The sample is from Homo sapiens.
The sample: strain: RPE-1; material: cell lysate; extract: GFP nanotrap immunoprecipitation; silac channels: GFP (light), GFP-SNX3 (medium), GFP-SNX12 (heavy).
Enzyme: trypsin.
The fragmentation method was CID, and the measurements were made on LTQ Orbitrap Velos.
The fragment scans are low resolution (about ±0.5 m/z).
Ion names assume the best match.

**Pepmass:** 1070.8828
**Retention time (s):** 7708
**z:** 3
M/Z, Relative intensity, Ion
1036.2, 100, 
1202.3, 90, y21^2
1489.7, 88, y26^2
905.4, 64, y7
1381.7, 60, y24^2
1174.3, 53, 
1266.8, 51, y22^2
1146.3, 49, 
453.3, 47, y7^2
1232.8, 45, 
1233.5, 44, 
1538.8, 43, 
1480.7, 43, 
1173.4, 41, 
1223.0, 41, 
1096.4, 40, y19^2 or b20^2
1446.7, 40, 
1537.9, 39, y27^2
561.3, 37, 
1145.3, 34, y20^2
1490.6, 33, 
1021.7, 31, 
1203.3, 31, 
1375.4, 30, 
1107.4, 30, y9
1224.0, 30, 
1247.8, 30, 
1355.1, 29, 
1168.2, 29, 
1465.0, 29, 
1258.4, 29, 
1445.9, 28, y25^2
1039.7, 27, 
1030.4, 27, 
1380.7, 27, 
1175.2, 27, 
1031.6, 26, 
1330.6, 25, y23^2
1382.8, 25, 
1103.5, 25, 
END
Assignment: K(+8.01)PSETQELVQQVLSLATQDSDNPDLR(+10.01)DR(+10.01)
Estimated probability: 0.99
Close rivals: n/a
Share of listed intensity explained: 37%; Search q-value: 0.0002; Organism: Homo sapiens; Observed mass: 3209.627 Da